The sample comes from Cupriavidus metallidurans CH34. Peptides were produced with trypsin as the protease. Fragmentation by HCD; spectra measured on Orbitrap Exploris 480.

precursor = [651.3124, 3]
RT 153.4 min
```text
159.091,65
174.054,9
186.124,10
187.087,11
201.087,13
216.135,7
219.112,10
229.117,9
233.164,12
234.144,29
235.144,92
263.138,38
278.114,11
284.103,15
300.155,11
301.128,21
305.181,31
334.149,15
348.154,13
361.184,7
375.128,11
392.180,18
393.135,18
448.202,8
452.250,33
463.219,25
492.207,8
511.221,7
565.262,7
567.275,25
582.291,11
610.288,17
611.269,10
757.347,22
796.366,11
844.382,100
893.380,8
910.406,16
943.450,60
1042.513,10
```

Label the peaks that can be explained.
y2 = 234.144, y3 = 305.181, y4 = 452.250, y5 = 567.275, y6 = 757.347, y7 = 844.382, y8 = 943.450, y9 = 1042.513, b2 = 263.138, b3 = 392.180, b4 = 463.219, b5 = 610.288, b6 = 796.366, b7 = 910.406, y2-18 = 216.135, b7-17 = 893.380, a2 = 235.144, a5 = 582.291, EA internal = 201.087, AF internal = 219.112, VE internal = 229.117, SW[Trp->Kynurenin] internal = 278.114, VEA internal = 300.155, WN internal = 301.128, EAF internal = 348.154, VSW[Trp->Kynurenin]D internal = 492.207, imm. W = 159.091

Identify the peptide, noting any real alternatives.
YVEAFWNVVSW[Trp->Kynurenin]DFASK
Match confidence: fairly confident

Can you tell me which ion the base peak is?
m/z: 844.382 | Ion: y7 | Description: the last 7 residues (SWDFASK), charge 1+

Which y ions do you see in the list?
y2, y3, y4, y5, y6, y7, y8 and y9.